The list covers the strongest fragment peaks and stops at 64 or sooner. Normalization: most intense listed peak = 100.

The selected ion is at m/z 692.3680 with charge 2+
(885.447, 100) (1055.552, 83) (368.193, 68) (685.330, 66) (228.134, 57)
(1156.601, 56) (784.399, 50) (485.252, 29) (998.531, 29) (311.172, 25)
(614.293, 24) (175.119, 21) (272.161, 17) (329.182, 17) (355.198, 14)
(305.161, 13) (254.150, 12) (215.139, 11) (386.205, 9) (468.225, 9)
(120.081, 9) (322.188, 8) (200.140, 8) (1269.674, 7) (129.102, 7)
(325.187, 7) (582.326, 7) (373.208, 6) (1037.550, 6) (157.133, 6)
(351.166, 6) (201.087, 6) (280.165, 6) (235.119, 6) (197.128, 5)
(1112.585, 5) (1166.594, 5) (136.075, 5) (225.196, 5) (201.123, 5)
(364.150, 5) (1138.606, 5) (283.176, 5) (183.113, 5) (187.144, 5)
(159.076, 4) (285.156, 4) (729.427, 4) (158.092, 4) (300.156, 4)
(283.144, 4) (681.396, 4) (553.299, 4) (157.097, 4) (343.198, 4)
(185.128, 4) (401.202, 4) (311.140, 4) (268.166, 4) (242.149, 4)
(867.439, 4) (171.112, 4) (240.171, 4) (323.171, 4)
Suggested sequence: (carb)-ALTGLTVAEYFR
Assignment confidence: 99%
Molecular formula: C63H98N16O19
Theoretical neutral mass: 1382.7194 Da
Explained intensity: 88%
Backbone bonds with an ion: 11 of 11
Protein: ATP synthase F(1) complex subunit beta, mitochondrial (ATP5F1B, P06576)
Measured neutral mass: 1382.721 Da
Ion assignments: {"120.081": "imm F", "136.075": "imm Y", "158.092": "y1-17", "159.076": "int(TG)", "171.112": "int(GL)", "175.119": "y1", "183.113": "int(TV-18)", "187.144": "int(LT-28)", "197.128": "int(LT-18)", "200.140": "a2", "201.087": "int(AE)", "201.123": "int(TV)", "215.139": "int(LT)", "228.134": "b2", "254.150": "int(LTG-18)", "272.161": "int(LTG)", "283.144": "int(YF-28)", "300.156": "int(VAE)", "305.161": "y2-17", "311.140": "int(YF)", "311.172": "b3-18", "322.188": "y2", "329.182": "b3", "364.150": "int(AEY)", "368.193": "b4-18", "373.208": "int(TGLT)", "386.205": "b4", "401.202": "int(TVAE)", "468.225": "y3-17", "485.252": "y3", "582.326": "b6-18", "614.293": "y4", "681.396": "b7-18", "685.330": "y5", "784.399": "y6", "867.439": "y7-18", "885.447": "y7", "998.531": "y8", "1037.550": "y9-18", "1055.552": "y9", "1156.601": "y10", "1269.674": "y11"}

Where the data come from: Material from Homo sapiens was analysed. Acquired with HCD fragmentation.